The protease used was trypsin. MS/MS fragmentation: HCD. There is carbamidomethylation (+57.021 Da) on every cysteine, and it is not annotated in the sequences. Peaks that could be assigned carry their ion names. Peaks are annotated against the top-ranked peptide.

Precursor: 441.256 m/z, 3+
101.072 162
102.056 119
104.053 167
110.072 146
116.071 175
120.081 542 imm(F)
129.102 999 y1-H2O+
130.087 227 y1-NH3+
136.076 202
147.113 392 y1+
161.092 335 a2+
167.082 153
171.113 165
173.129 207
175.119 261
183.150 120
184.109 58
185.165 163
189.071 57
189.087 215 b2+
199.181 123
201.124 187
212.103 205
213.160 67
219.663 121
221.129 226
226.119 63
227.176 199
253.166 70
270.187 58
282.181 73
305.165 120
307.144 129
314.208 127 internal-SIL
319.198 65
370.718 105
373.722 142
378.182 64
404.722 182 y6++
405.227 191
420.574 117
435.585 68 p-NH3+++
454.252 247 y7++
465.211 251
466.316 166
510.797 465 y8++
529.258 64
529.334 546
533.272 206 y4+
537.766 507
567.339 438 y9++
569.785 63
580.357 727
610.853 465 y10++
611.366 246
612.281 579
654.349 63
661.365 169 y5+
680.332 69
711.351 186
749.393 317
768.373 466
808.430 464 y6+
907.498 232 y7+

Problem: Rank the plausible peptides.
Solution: {"TSILVFKDRDK": "confident, 99%"}
Likely also present: LRPVNPNPLATK/3 at m/z 440.60, with y3+ 319.198, b4+ 466.316, y5+ 529.334, b5+ 580.357